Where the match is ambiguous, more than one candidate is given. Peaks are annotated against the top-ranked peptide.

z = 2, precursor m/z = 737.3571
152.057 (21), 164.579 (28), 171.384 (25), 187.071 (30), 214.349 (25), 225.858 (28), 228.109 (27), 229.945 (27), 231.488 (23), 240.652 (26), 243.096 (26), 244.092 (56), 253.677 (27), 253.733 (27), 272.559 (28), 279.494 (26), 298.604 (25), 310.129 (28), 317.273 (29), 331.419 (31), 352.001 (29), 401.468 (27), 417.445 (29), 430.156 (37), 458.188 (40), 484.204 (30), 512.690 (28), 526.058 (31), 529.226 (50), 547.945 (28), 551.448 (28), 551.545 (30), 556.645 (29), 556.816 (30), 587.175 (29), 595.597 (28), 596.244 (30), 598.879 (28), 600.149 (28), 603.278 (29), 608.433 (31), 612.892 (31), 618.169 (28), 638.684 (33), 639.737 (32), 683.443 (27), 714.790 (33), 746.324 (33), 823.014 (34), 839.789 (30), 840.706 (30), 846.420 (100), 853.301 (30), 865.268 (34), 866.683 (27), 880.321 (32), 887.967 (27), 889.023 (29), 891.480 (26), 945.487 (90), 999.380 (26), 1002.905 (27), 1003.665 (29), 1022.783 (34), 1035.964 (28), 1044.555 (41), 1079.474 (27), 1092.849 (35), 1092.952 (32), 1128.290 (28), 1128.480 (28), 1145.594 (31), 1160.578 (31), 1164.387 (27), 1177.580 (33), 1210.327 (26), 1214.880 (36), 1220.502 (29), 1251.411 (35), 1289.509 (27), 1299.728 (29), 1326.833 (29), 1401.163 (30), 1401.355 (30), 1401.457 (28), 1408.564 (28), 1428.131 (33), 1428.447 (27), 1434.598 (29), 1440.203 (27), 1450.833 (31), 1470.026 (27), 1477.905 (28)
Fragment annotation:
846.420 → y8+
945.487 → y9+ +V
1044.555 → y10+ +V
187.071 → b2+ +DA
244.092 → b3+ +G
430.156 → b5+ +AD
529.226 → b6+ +V
Suggested sequence: DAGADVVGGDDLIEK
P(correct): 90%
Calculated monoisotopic mass: 1472.6995 Da | Mass error: +0.1 ppm | Matched intensity: 14% | Backbone bonds with an ion: 5 of 14 | Protein: Ribosomal protein (CHLRE_02g088900v5, A8I8Z4) | Location: 149-163 | Protein's organism: Chlamydomonas reinhardtii | Precursor neutral mass: 1472.700 Da | Residues whose order the peaks leave open: D1-A2, A4-D5, G8-K15

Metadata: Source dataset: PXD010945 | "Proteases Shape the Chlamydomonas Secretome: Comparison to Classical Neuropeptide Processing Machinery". Sample: Chlamydomonas reinhardtii. Recorded for this sample: material: soluble secretome of mating gametes; extract: SDS-PAGE gel slice, tryptic digest. The protein sample was treated with trypsin for digestion. The experiment used Orbitrap Fusion as its mass spectrometer.